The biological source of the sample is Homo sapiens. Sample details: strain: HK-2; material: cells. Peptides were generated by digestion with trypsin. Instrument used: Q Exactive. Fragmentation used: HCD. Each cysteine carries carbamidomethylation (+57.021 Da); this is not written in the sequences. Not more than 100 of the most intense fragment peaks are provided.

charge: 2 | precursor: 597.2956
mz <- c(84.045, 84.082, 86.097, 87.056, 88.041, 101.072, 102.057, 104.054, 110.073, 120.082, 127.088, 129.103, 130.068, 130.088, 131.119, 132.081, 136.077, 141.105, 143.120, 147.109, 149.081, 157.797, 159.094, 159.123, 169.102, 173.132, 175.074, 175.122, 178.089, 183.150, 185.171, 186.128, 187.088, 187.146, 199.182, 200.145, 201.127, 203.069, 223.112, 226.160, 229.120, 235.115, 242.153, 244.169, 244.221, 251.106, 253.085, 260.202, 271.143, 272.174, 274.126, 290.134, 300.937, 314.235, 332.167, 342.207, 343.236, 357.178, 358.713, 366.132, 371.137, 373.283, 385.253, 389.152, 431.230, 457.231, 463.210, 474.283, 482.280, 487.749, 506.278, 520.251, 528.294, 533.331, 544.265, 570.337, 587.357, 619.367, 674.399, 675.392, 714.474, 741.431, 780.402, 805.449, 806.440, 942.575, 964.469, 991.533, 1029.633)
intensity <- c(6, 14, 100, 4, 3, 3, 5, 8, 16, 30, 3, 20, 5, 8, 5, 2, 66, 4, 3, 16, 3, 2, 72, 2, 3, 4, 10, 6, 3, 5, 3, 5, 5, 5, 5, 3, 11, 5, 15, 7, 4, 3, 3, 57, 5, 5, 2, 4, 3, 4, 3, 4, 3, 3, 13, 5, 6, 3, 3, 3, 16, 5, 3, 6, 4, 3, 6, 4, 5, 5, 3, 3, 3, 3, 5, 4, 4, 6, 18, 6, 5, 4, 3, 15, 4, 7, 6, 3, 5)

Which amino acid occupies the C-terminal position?
Lysine (K).

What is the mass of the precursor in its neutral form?
1192.577 Da, where the mass equals 2 times (m/z − 1.00728).

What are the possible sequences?
DSWMSIMVPK - 0.99

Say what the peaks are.
244.169: y2
343.236: y3
474.283: y4
587.357: y5
674.399: y6
805.449: y7
991.533: y8
203.069: b2
389.152: b3
129.103: y1-H2O
130.088: y1-NH3
226.160: y2-H2O
570.337: y5-NH3
487.749: y8-NH3 2+
371.137: b3-H2O
88.041: a1
175.074: a2
173.132: int(SI-CO)
201.127: int(SI)
332.167: int(MSI)
463.210: int(MSIM)
84.082: immonium K-NH3
86.097: immonium L/I
104.054: immonium M
159.094: immonium W

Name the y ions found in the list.
y2, y3, y4, y5, y6, y7 and y8.

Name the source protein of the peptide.
Glia-derived nexin (SERPINE2, P07093), residues 278 to 287.